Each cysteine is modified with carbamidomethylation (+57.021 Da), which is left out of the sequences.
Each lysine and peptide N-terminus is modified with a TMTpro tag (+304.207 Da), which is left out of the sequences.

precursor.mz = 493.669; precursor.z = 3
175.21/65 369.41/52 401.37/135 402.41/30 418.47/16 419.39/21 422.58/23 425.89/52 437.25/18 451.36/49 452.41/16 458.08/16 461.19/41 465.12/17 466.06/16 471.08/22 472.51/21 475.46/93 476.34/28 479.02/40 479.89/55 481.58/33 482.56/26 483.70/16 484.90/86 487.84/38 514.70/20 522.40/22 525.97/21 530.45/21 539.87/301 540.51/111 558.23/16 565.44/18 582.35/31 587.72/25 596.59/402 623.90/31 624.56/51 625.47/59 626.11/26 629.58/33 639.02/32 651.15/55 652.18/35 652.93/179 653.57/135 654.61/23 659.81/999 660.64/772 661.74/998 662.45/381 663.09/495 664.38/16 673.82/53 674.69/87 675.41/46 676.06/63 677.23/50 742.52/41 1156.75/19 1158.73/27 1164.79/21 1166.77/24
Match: KLVELLR 0.85; else KLVEILR 0.05; else KLVELIR 0.05
Modified residues: only the fixed ones
Intensity explained: 21%
Bonds covered: 6 of 6
Neutral mass: 1477.985 Da
What each peak is (first sequence):
mz,ion
175.21,y1
369.41,b1(2+)
401.37,y3
402.41,y3 isotope
425.89,b2(2+)
475.46,b3(2+)
487.84,precursor-H2O(3+)
530.45,y4
539.87,b4(2+)
596.59,b5(2+)
629.58,y5
652.93,b6(2+)
742.52,y6

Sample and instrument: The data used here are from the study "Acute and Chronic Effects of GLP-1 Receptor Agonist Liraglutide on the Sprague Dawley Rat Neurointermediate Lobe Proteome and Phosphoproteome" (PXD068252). The sample originates from Rattus norvegicus. Recorded for this sample: material: neurointermediate lobe of pituitary; strain: Sprague Dawley; fraction: 10. Proteolysis was carried out with trypsin. The measurements used Orbitrap Fusion Lumos as the mass spectrometer and CID for fragmentation. Low-resolution MS/MS; allow 0.5 m/z on fragment masses.